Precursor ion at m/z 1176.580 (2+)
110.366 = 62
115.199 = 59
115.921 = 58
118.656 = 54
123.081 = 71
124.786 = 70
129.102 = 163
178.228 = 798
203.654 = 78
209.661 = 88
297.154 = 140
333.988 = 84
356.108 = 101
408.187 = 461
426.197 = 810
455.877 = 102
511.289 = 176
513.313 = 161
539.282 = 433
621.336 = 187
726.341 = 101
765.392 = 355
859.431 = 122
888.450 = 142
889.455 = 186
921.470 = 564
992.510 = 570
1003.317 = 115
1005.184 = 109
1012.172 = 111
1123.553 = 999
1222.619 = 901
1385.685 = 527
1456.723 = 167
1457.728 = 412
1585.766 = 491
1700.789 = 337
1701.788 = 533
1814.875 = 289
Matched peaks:
* 297.154 = b3
* 408.187 = b4-18
* 426.197 = b4
* 511.289 = a5
* 539.282 = b5
* 621.336 = y5
* 765.392 = y7
* 921.470 = y9
* 992.510 = y10
* 1123.553 = y11
* 1222.619 = y12
* 1385.685 = y13
* 1456.723 = y14
* 1585.766 = y15
* 1700.789 = y16
* 1701.788 = y16 M+1
Best hit: AN(-17.03)KEILDEAYVMAGVGSPYVSR
Assignment confidence: toss-up, 60%

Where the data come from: Taxon: Homo sapiens. Experimental condition: material: ErbB2 immunoprecipitate, gel band. The enzyme used for digestion was trypsin. How were the spectra acquired? On Orbitrap Fusion, using HCD.